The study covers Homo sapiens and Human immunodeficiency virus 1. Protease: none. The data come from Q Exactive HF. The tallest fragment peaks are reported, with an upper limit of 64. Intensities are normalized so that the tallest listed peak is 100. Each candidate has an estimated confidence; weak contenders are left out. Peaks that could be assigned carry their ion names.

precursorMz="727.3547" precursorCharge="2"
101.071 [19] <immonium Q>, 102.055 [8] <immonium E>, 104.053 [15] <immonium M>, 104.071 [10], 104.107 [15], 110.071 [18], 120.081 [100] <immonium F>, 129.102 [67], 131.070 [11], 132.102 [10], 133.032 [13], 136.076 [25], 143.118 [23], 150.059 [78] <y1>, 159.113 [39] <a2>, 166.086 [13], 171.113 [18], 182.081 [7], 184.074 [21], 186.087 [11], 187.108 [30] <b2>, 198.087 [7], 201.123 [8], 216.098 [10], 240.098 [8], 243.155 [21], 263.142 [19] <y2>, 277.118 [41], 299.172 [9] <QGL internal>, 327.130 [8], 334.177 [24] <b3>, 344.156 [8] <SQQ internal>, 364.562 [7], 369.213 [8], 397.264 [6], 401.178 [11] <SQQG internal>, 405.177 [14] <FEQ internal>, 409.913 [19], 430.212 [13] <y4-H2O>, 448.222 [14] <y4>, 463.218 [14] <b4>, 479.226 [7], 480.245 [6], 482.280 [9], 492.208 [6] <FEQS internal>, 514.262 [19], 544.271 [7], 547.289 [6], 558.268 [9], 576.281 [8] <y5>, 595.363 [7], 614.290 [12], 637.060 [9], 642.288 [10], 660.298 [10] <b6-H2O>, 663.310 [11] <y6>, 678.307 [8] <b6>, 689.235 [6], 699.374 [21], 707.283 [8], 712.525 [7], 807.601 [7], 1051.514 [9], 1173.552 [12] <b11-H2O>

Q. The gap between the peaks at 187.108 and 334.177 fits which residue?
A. The gap amounts to 147.069; the matching residue is phenylalanine (F) at residue mass 147.068.

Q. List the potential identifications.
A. SVFEQSLSQQGLM
Confidence: 99%

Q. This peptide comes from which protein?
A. Forkhead box protein J3 (FOXJ3, Q9UPW0, Homo sapiens), residues 302 to 314.

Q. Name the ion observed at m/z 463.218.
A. Peak at m/z 463.218, assigned b4: the first 4 residues (SVFE), charge 1+.

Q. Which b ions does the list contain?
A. b2, b3, b4 and b6.